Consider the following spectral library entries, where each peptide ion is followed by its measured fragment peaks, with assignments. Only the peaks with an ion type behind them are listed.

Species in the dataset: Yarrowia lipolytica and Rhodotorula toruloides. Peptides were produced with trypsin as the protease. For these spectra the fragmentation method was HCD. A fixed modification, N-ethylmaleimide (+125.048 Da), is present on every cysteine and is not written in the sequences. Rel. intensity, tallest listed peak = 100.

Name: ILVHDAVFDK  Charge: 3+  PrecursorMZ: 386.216
BEGIN PEAKS
110.0703|22 (Imm-H)
120.0797|12 (Imm-F)
129.1011|15 (y1-H2O)
130.0851|13 (y1-NH3)
147.1115|20 (y1)
199.1792|18 (a2)
237.1331|14 (int VH)
253.0918|13 (int HD)
262.1385|18 (y2)
286.1384|5 (int DAV)
324.1291|7 (int HDA)
350.2170|8 (int LVH)
409.2068|19 (y3)
416.2021|100 (y7^2+)
423.1971|15 (int VHDA)
465.7361|23 (y8^2+)
508.2756|7 (y4)
522.2766|18 (y9^2+)
579.3118|12 (y5)
694.3389|37 (y6)
831.3967|25 (y7)
END PEAKS
Assignment confidence: almost certain

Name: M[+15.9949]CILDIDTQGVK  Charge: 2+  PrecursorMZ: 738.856
BEGIN PEAKS
129.1012|5 (y1-H2O)
147.1117|4 (y1)
303.2027|5 (y3)
312.0996|7 (b2-CH4SO)
348.1035|28 (a2)
376.0984|52 (b2)
425.1829|8 (b3-CH4SO)
461.1881|6 (a3)
489.1822|60 (b3)
532.3086|9 (y5)
602.2651|7 (b4)
647.3339|17 (y6)
706.8585|21 (p-CH4SO^2+)
717.2891|8 (b5)
729.8564|8 (p-H2O^2+)
730.3524|10 (p-H2O^2+ 13C)
760.4183|19 (y7)
875.4449|54 (y8)
988.5286|100 (y9)
1101.6135|48 (y10)
1329.6688|11 (y11)
END PEAKS
Assignment confidence: almost certain

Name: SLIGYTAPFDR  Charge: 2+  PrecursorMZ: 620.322
BEGIN PEAKS
136.0744|7 (Imm-Y)
171.1124|3 (int IG)
173.1273|33 (a2)
175.1177|8 (y1)
201.1221|31 (b2)
314.2061|6 (b3)
334.1757|2 (int IGY)
343.2336|2 (a4)
353.2168|2 (b4-H2O)
371.2281|6 (b4)
426.2100|2 (y7-H2O^2+)
435.2134|3 (y7^2+)
511.2582|4 (y9-H2O^2+)
520.2652|3 (y9^2+)
534.2666|27 (y4)
605.3041|20 (y5)
611.3149|4 (p-H2O^2+)
706.3514|44 (y6)
869.4142|24 (y7)
908.4179|4 (y8-H2O)
926.4357|100 (y8)
1021.5119|1 (y9-H2O)
1039.5195|30 (y9)
END PEAKS
Assignment confidence: almost certain

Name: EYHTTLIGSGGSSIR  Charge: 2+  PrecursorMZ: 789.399
BEGIN PEAKS
110.0704|39 (Imm-H)
175.1180|11 (y1)
221.1023|4 (int HT-H2O)
239.1129|12 (int HT)
265.1177|7 (a2)
301.1284|7 (int YH)
412.1609|25 (b3-H2O)
430.1715|46 (b3)
513.2086|12 (b4-H2O)
531.2193|15 (b4)
576.3090|9 (y6)
614.2560|21 (b5-H2O)
632.2669|10 (b5)
634.3409|45 (y13-H2O^2+)
643.3456|38 (y13^2+)
663.3411|13 (y7)
715.8717|5 (y14-H2O^2+)
720.3628|100 (y8)
724.8751|4 (y14^2+)
727.3401|19 (b6-H2O)
745.3502|14 (b6)
780.3929|53 (p-H2O^2+)
833.4462|70 (y9)
840.4224|6 (b7-H2O)
858.4337|8 (b7)
946.5300|44 (y10)
1029.5673|6 (y11-H2O)
1047.5774|74 (y11)
1130.6154|7 (y12-H2O)
1148.6243|87 (y12)
1285.6805|8 (y13)
END PEAKS
Assignment confidence: almost certain

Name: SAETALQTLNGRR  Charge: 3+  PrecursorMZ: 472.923
BEGIN PEAKS
131.0810|36 (a2)
159.0760|17 (b2)
175.1183|8 (y1)
288.1190|3 (b3)
358.7120|4 (y6^2+)
414.2294|3 (y7-NH3^2+)
422.7408|11 (y7^2+)
466.9190|3 (p-H2O^3+)
479.2831|17 (y8^2+)
485.2626|6 (y4-NH3)
514.8010|25 (y9^2+)
565.3248|62 (y10^2+)
620.8419|27 (y11-H2O^2+)
629.8461|100 (y11^2+)
665.3644|15 (y12^2+)
699.3856|4 (y6-NH3)
701.3398|8 (b7)
827.4395|4 (y7-NH3)
END PEAKS
Assignment confidence: almost certain

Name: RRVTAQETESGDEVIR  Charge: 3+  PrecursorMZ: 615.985
BEGIN PEAKS
175.1178|41 (y1)
387.2683|26 (y3)
421.2348|43 (b7^2+)
516.3126|40 (y4)
536.2802|44 (b9^2+)
665.8219|100 (b12^2+)
688.3615|22 (y6)
695.3960|21 (b6-NH3)
730.3427|79 (b13^2+)
775.3937|63 (y7)
779.8699|56 (b14^2+)
836.4147|37 (b15^2+)
904.4364|29 (y8)
1005.4835|40 (y9)
END PEAKS
Assignment confidence: almost certain